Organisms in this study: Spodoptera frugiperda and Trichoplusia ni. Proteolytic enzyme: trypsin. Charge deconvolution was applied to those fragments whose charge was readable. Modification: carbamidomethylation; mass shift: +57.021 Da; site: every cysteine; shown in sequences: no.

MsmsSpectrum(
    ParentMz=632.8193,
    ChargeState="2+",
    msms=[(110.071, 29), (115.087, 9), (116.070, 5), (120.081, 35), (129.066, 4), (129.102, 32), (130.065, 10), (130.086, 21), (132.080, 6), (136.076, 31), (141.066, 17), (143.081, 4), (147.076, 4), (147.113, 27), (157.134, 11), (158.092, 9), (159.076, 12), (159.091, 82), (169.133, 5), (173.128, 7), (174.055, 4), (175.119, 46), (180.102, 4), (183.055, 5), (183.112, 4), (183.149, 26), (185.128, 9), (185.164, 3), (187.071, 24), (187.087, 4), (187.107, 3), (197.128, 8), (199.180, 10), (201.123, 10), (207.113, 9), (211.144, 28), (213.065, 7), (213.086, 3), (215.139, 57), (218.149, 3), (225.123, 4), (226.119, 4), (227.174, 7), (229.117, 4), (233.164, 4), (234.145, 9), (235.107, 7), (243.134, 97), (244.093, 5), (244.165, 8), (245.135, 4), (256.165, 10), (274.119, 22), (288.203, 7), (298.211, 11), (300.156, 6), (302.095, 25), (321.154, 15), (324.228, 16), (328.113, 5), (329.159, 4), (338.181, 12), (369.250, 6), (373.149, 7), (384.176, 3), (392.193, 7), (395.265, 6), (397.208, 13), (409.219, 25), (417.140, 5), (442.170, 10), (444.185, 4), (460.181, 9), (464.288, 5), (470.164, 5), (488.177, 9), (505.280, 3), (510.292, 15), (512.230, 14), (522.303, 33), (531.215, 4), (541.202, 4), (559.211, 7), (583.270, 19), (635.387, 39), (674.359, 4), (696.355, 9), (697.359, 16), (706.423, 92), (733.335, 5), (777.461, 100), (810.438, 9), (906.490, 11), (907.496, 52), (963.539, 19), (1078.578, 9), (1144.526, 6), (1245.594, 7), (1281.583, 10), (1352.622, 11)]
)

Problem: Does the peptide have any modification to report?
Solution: None.

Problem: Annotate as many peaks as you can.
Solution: 175.119 y1 +R, 338.181 y2 +Y, 409.219 y3 +A, 522.303 y4 +L, 635.387 y5 +L, 706.423 y6 +A, 777.461 y7 +A, 963.539 y8 +W, 187.071 b2 +AD, 302.095 b3 +D, 488.177 b4 +W, 559.211 b5 +A, 158.092 y1-NH3, 321.154 y2-NH3, 392.193 y3-NH3, 505.280 y4-NH3, 470.164 b4-H2O, 541.202 b5-H2O, 159.076 a2, 460.181 a4, 531.215 a5, 115.087 int(AA-CO), 143.081 int(AA), 157.134 int(AL-CO), 185.128 int(AL), 199.180 int(LL-CO), 207.113 int(AY-CO), 227.174 int(LL), 235.107 int(AY), 256.165 int(AAL), 298.211 int(ALL), 329.159 int(WAA), 369.250 int(AALL), 373.149 int(DWA), 417.140 int(DDW), 444.185 int(DWAA), 136.076 imm. Y, 159.091 imm. W

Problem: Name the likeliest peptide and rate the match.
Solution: ADDWAALLAYR
Chance of being right: 99%